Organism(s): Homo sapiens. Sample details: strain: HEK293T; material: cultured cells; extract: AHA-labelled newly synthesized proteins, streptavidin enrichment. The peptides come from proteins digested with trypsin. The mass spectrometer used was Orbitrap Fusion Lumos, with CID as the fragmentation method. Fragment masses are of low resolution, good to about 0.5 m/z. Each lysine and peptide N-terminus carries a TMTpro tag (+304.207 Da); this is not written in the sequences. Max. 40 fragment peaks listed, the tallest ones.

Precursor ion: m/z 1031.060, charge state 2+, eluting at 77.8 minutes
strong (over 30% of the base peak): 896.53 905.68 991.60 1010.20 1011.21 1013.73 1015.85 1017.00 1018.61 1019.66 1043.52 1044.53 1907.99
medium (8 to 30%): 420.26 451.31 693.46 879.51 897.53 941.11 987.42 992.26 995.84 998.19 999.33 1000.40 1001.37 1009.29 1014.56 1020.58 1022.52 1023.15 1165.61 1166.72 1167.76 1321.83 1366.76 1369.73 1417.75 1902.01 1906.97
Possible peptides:
- DFESLFPEVANGK [0.90]
Mods: only the fixed ones
Formula: C82[13C]14H147N17[15N]4O28
Theoretical neutral mass: 2060.1076 Da
Matched intensity: 20%
Bond coverage: 5 of 12
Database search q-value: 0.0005
Source protein: Cobalamin trafficking protein CblD (MMADHC, Q9H3L0)
Location: 160-172
Organism: Homo sapiens
Peak labels: b1 = 420.26 | y1 = 451.31 | y4 = 693.46 | b5 = 896.53 | b5 isotope = 897.53 | y7 = 1018.61 | b6 = 1043.52 | y8 = 1165.61